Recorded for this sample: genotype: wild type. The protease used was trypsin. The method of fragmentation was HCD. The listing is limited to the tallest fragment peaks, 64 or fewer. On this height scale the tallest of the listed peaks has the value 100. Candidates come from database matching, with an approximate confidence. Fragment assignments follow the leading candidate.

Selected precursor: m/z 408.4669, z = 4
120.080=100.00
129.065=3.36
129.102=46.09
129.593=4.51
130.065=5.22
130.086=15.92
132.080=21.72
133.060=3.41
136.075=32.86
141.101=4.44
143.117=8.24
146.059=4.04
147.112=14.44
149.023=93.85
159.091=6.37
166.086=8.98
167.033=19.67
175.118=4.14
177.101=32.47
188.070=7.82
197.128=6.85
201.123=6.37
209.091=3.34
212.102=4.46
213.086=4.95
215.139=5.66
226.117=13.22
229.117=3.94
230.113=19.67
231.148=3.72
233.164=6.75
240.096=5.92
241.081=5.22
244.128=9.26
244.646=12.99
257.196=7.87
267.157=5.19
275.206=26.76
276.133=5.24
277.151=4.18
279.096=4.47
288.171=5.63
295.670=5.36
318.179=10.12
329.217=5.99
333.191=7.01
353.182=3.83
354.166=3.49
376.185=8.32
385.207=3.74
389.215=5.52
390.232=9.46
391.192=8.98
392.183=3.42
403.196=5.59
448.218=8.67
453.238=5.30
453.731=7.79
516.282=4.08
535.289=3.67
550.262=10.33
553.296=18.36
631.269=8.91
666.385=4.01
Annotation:
  147.112 y1
  275.206 y2
  390.232 y3
  553.296 y4
  277.151 y4++
  666.385 y5
  333.191 b2
  448.218 b3
  129.102 y1-H2O
  130.086 y1-NH3
  257.196 y2-H2O
  129.593 y2-NH3++
  535.289 y4-H2O
  453.238 y7-H2O++
  453.731 y7-NH3++
  177.101 a1
  376.185 int(DIF)
  389.215 int(IFQ)
  120.080 imm(F)
  136.075 imm(Y)
Peptide: [+57.0215]-FKDIFQEIYDKK
Assignment confidence: 75%
Observed mass: 1629.838 Da